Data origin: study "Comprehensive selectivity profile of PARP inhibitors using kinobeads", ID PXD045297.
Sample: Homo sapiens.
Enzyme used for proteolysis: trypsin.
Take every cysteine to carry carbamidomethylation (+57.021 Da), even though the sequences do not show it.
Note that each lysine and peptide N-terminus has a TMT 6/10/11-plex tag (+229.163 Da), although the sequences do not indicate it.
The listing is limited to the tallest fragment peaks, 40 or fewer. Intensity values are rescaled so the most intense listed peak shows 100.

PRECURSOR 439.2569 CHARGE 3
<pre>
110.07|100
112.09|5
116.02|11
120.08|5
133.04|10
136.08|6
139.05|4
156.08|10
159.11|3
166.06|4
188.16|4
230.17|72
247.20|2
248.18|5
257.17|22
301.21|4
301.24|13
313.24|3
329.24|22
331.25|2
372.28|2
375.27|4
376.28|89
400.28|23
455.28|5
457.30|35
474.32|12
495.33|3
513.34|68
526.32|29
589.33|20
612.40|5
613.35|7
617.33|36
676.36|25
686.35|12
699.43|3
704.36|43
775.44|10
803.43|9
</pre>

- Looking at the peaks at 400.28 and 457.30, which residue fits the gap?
  The distance between the peaks is 57.02, which fits the residue mass of glycine (G), 57.02.

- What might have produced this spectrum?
  1. VAGCSVHK (0.99)

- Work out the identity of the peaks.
  110.07 [immonium H], 376.28 [y1], 230.17 [cleaved tag], 513.34 [y2], 704.36 [b5], 617.33 [b4], 457.30 [b3], 676.36 [a5], 400.28 [b2], 329.24 [b1], 257.17 [y2++], 589.33 [a4], 301.24 [a1], 686.35 [b5-H2O], 133.04 [immonium C(cam)], 775.44 [a6], 803.43 [b6], 612.40 [y3], 699.43 [y4], 495.33 [y2-H2O], 372.28 [a2]

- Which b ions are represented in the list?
  b1, b2, b3, b4, b5 and b6.

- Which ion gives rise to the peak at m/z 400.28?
  The peak at m/z 400.28 is b2: the first 2 residues (VA), charge 1+.

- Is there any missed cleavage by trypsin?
  It has none.

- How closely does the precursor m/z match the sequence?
  Using the theoretical m/z of 439.2567, one obtains an error of +0.4 ppm.